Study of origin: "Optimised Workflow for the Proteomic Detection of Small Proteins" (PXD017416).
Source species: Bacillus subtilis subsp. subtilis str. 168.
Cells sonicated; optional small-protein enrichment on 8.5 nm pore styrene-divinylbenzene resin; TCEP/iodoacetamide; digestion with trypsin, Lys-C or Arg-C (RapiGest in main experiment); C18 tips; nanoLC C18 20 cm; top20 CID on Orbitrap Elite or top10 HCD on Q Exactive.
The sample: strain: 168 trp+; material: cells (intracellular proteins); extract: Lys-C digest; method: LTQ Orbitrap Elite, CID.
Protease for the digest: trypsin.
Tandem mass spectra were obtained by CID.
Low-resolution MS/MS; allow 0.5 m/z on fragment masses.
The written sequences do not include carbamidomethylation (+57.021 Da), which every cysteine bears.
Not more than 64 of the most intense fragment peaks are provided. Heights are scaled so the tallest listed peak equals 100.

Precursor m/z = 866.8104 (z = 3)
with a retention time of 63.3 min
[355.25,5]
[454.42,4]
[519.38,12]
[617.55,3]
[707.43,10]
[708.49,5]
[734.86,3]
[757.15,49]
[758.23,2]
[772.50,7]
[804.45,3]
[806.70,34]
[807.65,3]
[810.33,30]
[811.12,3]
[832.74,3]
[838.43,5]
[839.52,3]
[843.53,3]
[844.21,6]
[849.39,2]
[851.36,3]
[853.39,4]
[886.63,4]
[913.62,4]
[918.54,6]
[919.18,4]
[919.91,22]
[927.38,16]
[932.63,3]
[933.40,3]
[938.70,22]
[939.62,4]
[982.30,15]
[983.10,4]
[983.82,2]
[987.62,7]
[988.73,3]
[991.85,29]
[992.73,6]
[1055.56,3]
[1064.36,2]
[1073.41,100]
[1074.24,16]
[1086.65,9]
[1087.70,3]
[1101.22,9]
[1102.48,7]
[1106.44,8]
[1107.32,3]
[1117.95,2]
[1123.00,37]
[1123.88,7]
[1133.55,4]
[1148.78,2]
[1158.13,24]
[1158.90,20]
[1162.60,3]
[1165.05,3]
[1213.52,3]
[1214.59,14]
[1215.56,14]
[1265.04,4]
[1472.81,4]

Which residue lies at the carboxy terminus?
That is lysine (K).

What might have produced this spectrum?
#1 AVLAVYEQLVPALDQLRNTLDEK	0.99

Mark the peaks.
355.25: b4; 454.42: b5; 617.55: b6; 757.15: y13 2+; 806.70: y14 2+; 810.33: y21 3+; 927.38: y16 2+; 987.62: b9; 991.85: y17 2+; 1073.41: y18 2+; 1086.65: b10; 1087.70: b10 13C; 1123.00: y19 2+; 1158.13: y20 2+; 1213.52: y10-H2O; 1214.59: y21 2+ or y10-NH3